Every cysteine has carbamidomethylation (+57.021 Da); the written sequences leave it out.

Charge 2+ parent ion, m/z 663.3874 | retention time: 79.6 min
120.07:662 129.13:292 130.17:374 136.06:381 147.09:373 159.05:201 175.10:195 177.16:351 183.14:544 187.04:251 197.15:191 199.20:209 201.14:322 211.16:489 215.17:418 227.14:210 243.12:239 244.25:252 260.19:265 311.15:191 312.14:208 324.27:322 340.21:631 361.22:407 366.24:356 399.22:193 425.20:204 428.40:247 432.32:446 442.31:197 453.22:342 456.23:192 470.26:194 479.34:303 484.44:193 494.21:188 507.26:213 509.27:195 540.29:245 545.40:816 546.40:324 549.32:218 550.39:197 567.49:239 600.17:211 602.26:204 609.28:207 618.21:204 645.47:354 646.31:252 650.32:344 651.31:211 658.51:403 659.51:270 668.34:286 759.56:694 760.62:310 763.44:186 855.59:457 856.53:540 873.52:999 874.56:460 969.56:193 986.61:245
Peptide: (-17.03)-QVELNTILATIK
P(correct): 99%
Chemical formula: C60H104N14O19; Calculated mass: 1324.7602 Da; Bond coverage: 10 of 11; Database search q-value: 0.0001; Protein: Uncharacterized protein (A0A913Y843); Residues: 1527-1538; Species: Exaiptasia diaphana; Residues the ladder does not order: Q1-V2
Peak assignments:
* 129.13 = y(1)-H2O
* 147.09 = y(1)
* 183.14 = a(2)
* 211.16 = b(2)
* 260.19 = y(2)
* 312.14 = a(3)
* 340.21 = b(3)
* 361.22 = y(3)
* 425.20 = a(4)
* 432.32 = y(4)
* 453.22 = b(4)
* 545.40 = y(5)
* 546.40 = y(5) 13C
* 549.32 = b(5)-H2O
* 650.32 = b(6)-H2O
* 658.51 = y(6)
* 668.34 = b(6)
* 759.56 = y(7)
* 760.62 = y(7) 13C
* 763.44 = b(7)-H2O
* 873.52 = y(8)
* 874.56 = y(8) 13C
* 986.61 = y(9)

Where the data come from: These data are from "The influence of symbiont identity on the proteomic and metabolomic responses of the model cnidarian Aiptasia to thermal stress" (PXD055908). The sample originates from Exaiptasia diaphana. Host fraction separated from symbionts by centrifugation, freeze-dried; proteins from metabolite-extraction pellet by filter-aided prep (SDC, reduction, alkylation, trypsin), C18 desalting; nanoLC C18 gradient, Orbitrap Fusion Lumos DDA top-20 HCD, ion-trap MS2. The sample: material: host tissue fraction (symbionts removed). Proteolysis: trypsin. The spectra come from Orbitrap Fusion Lumos, and fragmentation was by HCD. Fragments were measured at unit resolution, so match them within 0.5 m/z.